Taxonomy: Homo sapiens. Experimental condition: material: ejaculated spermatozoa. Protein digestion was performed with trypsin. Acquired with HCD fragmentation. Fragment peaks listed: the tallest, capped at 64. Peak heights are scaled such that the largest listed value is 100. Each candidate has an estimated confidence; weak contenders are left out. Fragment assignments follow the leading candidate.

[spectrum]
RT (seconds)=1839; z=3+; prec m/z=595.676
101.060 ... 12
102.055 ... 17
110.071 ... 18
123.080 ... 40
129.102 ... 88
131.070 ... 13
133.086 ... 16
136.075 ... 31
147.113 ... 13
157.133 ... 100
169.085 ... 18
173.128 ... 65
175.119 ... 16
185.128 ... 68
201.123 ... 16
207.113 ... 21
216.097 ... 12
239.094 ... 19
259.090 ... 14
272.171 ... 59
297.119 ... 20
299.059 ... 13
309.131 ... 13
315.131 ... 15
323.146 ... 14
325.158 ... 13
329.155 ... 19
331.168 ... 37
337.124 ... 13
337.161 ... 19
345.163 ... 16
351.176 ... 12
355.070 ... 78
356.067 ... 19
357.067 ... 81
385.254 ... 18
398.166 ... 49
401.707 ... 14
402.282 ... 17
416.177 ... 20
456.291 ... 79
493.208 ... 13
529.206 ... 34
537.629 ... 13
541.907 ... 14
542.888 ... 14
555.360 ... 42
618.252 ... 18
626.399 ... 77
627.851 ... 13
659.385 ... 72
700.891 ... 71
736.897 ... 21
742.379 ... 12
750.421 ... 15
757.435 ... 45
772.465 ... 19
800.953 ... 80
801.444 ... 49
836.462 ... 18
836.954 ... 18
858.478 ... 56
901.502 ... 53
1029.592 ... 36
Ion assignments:
m/z 147.113: y1 +K
m/z 402.282: y3 +VR
m/z 659.385: y6 +GAE
m/z 772.465: y7 +I
m/z 901.502: y8 +E
m/z 1029.592: y9 +K
m/z 700.891: y12++ +EEL
m/z 750.421: y13++ +V
m/z 800.953: y14++ +T
m/z 836.462: y15++ +A
m/z 185.128: b2 +LA
m/z 627.851: b12++
m/z 129.102: y1-H2O
m/z 385.254: y3-NH3
m/z 157.133: a2
m/z 102.055: imm(E)
Top hit: LATVEELKEIGAEVRK (very strong, 99%)
Monoisotopic mass: 1784.0044 Da | Bonds covered: 11 of 15 | Protein: Pyruvate dehydrogenase E1 component subunit alpha, testis-specific form, mitochondrial (PDHA2, P29803) | Residues: 327-342 | Species: Homo sapiens | Residues whose order the peaks leave open: E5-L7, G11-A12, V14-R15